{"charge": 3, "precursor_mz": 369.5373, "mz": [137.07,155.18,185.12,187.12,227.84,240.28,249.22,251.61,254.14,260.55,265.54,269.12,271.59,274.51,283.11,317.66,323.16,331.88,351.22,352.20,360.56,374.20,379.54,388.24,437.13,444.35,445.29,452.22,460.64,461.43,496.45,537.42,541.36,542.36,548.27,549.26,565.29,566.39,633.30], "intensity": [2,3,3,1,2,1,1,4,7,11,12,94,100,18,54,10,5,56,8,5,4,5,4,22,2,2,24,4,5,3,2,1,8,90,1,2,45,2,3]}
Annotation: y(4)^2+ at 271.59, y(4) at 542.36, b(6)^2+ at 331.88, b(5)^2+ at 283.11, b(5) at 565.29, y(3) at 445.29, b(7)^2+ at 388.24, b(5)-18^2+ or b(5)-17^2+ at 274.51, b(4) at 452.22, y(1) at 185.12, b(5) 13C at 566.39, b(2) at 187.12
Putative peptide: GEHQLPLFR[Label:13C(6)15N(4)] (very high, 99%)
Elemental formula: C44[13C]6H77N11[15N]4O13
Error: -0.7 ppm
Bonds covered: 6 of 8
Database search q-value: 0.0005
Taxon: Staphylococcus aureus
Neutral mass: 1105.590 Da
Order taken from the database: G1-E2, H3-Q4

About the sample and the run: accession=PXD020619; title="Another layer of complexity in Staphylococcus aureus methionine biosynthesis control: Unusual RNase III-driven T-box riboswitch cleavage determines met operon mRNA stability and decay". The sample was prepared from Staphylococcus aureus subsp. aureus str. Newman. Experimental condition: strain: Newman; material: cells; medium: chemically defined medium without methionine; treatment: methionine addition after methionine deprivation; dose: 10 mM methionine. The digestion used trypsin. Fragment m/z values are accurate only to about 0.5.